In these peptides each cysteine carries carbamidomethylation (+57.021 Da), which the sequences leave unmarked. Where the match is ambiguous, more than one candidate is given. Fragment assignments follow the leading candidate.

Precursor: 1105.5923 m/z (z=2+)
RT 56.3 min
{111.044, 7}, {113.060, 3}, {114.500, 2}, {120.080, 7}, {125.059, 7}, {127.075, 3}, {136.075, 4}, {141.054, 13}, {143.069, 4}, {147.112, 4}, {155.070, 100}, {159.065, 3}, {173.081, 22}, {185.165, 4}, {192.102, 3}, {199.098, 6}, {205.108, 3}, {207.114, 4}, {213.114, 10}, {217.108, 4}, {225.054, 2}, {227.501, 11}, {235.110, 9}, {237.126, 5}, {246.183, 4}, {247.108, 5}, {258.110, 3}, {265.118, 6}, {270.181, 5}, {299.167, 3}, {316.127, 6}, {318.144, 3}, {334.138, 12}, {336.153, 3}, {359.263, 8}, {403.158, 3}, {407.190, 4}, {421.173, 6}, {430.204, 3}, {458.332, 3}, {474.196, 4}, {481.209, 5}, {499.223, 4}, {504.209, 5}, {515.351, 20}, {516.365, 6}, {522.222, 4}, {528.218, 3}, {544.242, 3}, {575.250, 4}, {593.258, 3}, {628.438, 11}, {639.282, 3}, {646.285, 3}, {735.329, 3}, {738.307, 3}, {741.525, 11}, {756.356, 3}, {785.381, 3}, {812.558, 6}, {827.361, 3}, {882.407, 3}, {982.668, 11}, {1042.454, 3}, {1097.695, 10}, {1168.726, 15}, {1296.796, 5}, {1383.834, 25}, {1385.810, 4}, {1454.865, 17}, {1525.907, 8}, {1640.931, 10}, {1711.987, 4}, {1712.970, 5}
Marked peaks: 147.112 y1 +K; 246.183 y2 +V; 359.263 y3 +L; 458.332 y4 +V; 515.351 y5 +G; 628.438 y6 +I; 741.525 y7 +L; 812.558 y8 +A; 982.668 y10 +GL; 1097.695 y11 +D; 1168.726 y12 +A; 1296.796 y13 +Q; 1383.834 y14 +S; 1454.865 y15 +A; 1525.907 y16 +A; 1640.931 y17 +D; 1711.987 y18 +A; 265.118 b2 +YT; 499.223 b4 +SF; 827.361 b8; 1042.454 b10 +SQ; 247.108 b2-H2O; 334.138 b3-H2O; 481.209 b4-H2O; 738.307 b7-H2O; 237.126 a2; 207.114 int. SF-CO; 235.110 int. SF; 258.110 int. ADA; 270.181 int. IGV; 318.144 int. TSF-H2O; 336.153 int. TSF; 407.190 int. TSFA; 421.173 int. SFAD; 120.080 F immonium; 136.075 Y immonium
ID: YTSFADAASQADGLALIGVLVK
Chance of being right: 0.99
Theoretical neutral mass: 2209.1630 Da | Error: +3.2 ppm | Cleavages seen: 18 of 21 | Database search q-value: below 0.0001 | Protein: Carbonic anhydrase (LOC100847874, A0A0A0MP99) | Protein's organism: Bos taurus | Stretches of unproven order: Y1-T2, S3-F4, G13-L14

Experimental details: The analysed material came from Bos taurus. Recorded for this sample: strain: Holstein; material: rumen epithelium. Enzymatic digestion was performed using trypsin. The peptide ions were fragmented by HCD; the mass spectrometer was Q Exactive HF.